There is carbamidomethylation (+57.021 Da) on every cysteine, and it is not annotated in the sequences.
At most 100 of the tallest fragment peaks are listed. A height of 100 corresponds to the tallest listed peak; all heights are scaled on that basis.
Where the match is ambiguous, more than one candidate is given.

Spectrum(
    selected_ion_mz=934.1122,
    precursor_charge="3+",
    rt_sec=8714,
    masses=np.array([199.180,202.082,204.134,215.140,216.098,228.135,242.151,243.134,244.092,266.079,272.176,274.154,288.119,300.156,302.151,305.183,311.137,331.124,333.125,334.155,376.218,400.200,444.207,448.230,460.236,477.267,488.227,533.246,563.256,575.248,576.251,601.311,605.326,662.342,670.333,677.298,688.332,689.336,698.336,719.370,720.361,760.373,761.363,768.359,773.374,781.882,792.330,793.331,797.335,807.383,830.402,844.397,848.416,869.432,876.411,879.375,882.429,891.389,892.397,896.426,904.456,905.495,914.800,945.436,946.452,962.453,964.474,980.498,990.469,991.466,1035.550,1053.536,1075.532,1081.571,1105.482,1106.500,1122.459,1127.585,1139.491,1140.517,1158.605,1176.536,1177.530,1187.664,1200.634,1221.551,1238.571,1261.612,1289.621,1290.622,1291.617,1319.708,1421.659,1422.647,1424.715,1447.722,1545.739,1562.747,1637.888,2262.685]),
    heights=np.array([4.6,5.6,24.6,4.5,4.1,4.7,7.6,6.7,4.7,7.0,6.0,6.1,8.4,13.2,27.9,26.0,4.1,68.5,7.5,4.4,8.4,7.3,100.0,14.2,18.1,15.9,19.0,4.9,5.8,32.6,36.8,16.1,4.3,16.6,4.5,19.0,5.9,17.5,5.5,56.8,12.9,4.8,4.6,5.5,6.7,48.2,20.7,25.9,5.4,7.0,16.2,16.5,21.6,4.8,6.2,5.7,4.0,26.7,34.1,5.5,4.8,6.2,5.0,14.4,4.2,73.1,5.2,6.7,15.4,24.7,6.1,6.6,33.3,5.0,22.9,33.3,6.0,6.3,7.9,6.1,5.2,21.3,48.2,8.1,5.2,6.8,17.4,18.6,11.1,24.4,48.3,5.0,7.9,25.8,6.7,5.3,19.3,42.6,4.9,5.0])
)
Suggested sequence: GVWGPYFSNMVPGFWLNEGGQTATGK
Confidence: 0.99
PTMs: none; Monoisotopic mass: 2799.3115 Da; Matched intensity: 38%; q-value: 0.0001
Marked peaks: 204.134 [y2] | 305.183 [y3] | 376.218 [y4] | 477.267 [y5] | 605.326 [y6] | 662.342 [y7] | 719.370 [y8] | 848.416 [y9] | 962.453 [y10] | 1075.532 [y11] | 1261.612 [y12] | 1562.747 [y15] | 781.882 [y15(2+)] | 400.200 [b4] | 807.383 [b7] | 1139.491 [b10] | 1238.571 [b11] | 460.236 [y5-NH3] | 830.402 [y9-H2O] | 945.436 [y10-NH3] | 1447.722 [y14-H2O] | 1545.739 [y15-NH3] | 773.374 [y15-NH3(2+)] | 876.411 [b8-H2O] | 1122.459 [b10-NH3] | 1221.551 [b11-NH3] | 244.092 [EGG internal] | 302.151 [PGF internal] | 333.125 [SNM internal] | 488.227 [PGFW internal] | 601.311 [PGFWL internal]

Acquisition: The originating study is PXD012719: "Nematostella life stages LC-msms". Species sampled: Nematostella vectensis. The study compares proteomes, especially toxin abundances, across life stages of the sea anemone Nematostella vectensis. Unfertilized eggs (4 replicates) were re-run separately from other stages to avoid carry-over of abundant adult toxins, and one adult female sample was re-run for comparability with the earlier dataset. The protease used was trypsin. Acquisition details: instrument Q Exactive, fragmentation HCD.